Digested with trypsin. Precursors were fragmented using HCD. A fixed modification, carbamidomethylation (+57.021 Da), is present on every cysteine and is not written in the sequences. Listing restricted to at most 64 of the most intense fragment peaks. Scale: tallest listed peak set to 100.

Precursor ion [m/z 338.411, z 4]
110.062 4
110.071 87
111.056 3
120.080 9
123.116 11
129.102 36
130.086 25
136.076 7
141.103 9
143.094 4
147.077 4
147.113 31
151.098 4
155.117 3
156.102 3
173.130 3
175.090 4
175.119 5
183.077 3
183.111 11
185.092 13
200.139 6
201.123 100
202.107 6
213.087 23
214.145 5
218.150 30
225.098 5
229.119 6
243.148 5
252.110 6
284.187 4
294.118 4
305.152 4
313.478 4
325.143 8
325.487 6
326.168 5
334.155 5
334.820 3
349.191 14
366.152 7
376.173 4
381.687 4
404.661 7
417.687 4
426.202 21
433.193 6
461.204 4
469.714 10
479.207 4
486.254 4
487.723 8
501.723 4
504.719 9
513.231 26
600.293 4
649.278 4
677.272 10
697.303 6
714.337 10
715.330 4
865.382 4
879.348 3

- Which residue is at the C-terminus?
  Lysine (K)

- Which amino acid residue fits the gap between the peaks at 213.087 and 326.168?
  Observed 113.081, residue mass 113.084, matched to leucine or isoleucine (L/I).

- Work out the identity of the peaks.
  147.113 -> y1; 218.150 -> y2; 349.191 -> y3; 486.254 -> y4; 600.293 -> y5; 714.337 -> y6; 426.202 -> y7^2; 469.714 -> y8^2; 313.478 -> y8^3; 513.231 -> y9^2; 213.087 -> b2; 326.168 -> b3; 376.173 -> b7^2; 865.382 -> b8; 433.193 -> b8^2; 501.723 -> b9^2; 334.820 -> b9^3; 129.102 -> y1-H2O; 130.086 -> y1-NH3; 200.139 -> y2-H2O; 201.123 -> y2-NH3; 697.303 -> y6-NH3; 417.687 -> y7-NH3^2; 461.204 -> y8-NH3^2; 504.719 -> y9-NH3^2; 185.092 -> a2; 334.155 -> p-NH3^4; 225.098 -> int(SH); 229.119 -> int(DL); 252.110 -> int(HN); 366.152 -> int(HNN); 110.071 -> Imm-H

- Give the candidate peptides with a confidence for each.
  PDLSSHNNHMAK
Reliability: very high
Other candidates: n/a

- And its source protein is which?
  Creatine kinase B-type (Ckb, Q04447, Mus musculus), residues 21 to 32.

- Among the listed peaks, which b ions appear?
  b2, b3, b7, b8 and b9.

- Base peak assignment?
  m/z: 201.123 | Ion: y2-NH3 | Description: the last 2 residues (AK), charge 1+ after loss of ammonia